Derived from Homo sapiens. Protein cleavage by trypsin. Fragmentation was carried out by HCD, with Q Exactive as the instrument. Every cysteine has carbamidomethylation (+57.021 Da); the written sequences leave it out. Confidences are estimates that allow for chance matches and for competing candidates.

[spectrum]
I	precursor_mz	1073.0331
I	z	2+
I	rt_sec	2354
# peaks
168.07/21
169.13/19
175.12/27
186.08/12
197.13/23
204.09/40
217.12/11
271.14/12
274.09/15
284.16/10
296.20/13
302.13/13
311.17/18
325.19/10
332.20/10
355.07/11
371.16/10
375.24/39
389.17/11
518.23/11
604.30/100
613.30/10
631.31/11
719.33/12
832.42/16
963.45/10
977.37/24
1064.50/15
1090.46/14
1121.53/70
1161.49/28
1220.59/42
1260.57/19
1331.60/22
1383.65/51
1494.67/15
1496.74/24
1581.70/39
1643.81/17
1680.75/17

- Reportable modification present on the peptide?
  None.

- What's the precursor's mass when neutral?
  It comes to 2144.052 Da, via (m/z − 1.00728) × 2.

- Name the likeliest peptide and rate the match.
  LSTEAFLYVGTMLDGGDLSR
Confidence: 99%

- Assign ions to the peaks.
  - y1, 175.12
- b3-H2O, 284.16
- int. TEA, 302.13
- int. AFL, 332.20
- y3, 375.24
- int. STEA, 389.17
- y6, 604.30
- b6-H2O, 631.31
- y7, 719.33
- y8, 832.42
- y9, 963.45
- y10, 1064.50
- y11, 1121.53
- y12, 1220.59
- y13, 1383.65
- y14, 1496.74
- y15, 1643.81

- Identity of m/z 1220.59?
  mz=1220.59; ion=y12; description=the last 12 residues (VGTMLDGGDLSR), charge 1+